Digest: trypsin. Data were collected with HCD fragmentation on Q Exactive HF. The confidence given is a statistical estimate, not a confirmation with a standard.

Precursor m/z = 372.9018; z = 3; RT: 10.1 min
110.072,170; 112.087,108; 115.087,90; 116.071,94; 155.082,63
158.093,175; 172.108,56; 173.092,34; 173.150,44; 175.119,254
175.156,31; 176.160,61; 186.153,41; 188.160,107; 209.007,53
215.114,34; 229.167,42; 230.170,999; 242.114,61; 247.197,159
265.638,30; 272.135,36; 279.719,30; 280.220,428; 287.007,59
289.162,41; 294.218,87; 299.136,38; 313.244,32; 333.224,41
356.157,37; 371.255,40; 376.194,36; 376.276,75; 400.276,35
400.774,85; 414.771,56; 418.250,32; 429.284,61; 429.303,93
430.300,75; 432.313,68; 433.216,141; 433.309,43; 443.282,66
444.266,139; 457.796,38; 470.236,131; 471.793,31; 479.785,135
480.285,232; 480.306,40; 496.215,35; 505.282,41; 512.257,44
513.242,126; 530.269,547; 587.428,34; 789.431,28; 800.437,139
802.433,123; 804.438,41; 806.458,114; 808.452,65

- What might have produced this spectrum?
  (tmt)-K(tmt)PGSGGR
Posterior probability: 98%
Other possibilities: none

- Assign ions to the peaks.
  175.119 (y1), 289.162 (y3), 376.194 (y4), 433.216 (y5), 530.269 (y6), 265.638 (y6++), 587.428 (b1), 294.218 (b1++), 371.255 (b3++), 414.771 (b4++), 443.282 (b5++), 471.793 (b6++), 158.093 (y1-NH3), 215.114 (y2-NH3), 272.135 (y3-NH3), 512.257 (y6-H2O), 513.242 (y6-NH3), 242.114 (int. PGS), 299.136 (int. PGSG), 356.157 (int. PGSGG), 112.087 (imm(R-NH3)), 230.170 (whole tag)

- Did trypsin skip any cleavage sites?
  The peptide contains none.

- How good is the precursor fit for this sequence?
  theoretical_mz=372.9012; error=+1.7 ppm.